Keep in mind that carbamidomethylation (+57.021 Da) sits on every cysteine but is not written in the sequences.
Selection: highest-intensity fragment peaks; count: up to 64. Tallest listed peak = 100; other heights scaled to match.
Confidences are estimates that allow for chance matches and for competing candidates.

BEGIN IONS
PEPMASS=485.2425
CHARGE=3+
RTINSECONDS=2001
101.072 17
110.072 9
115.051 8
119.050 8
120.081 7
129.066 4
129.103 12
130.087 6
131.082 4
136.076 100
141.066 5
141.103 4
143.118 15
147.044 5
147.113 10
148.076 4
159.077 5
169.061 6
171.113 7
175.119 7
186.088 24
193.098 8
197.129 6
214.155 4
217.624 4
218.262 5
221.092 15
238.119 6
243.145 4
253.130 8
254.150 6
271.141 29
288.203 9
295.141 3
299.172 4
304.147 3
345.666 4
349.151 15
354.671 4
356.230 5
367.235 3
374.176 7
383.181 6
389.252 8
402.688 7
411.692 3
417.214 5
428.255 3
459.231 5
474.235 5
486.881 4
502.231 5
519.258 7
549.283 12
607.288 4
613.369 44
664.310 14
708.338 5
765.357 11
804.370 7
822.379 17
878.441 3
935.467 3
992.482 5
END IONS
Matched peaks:
147.11,y1 +K
389.25,y2 +K[GG]
549.28,y3 +C
664.31,y4 +D
765.36,y5 +T
383.18,y5^2
822.38,y6 +G
411.69,y6^2
935.47,y7 +L
992.48,y8 +G
221.09,b2 +YG
349.15,b3 +Q
519.26,b5 +LG
129.10,y1-H2O
130.09,y1-NH3
374.18,y5-H2O^2
804.37,y6-H2O
402.69,y6-H2O^2
459.23,y7-H2O^2
502.23,b5-NH3
193.10,a2
131.08,internal GT-CO
141.07,internal GT-H2O
143.12,internal LG-CO
159.08,internal GT
171.11,internal LG
186.09,internal GQ
299.17,internal GQL
101.07,imm Q
136.08,imm Y
Suggested sequence: YGQLGLGTDCK[GG]K (confidence 99%)
Theoretical neutral mass: 1452.7031 Da; Precursor mass error: +1.8 ppm; Intensity explained: 60%; Cleavages seen: 10 of 11; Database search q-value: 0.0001; Protein: Probable E3 ubiquitin-protein ligase HERC4 (HERC4, Q5GLZ8); Species: Homo sapiens; Measured neutral mass: 1452.706 Da; Order not fixed by the main ion series: Y1-G2

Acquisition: Species: Homo sapiens. The sample: strain: U2OS; material: cells; treatment: MG132 (proteasome inhibitor); dose: 10 µM; time: 4 h; medium: DMEM with 10% fetal bovine serum; extract: diGly (K-ε-GG) antibody enrichment; fraction: pool P2. The peptides come from proteins digested with trypsin. Instrument and fragmentation method: Q Exactive, HCD.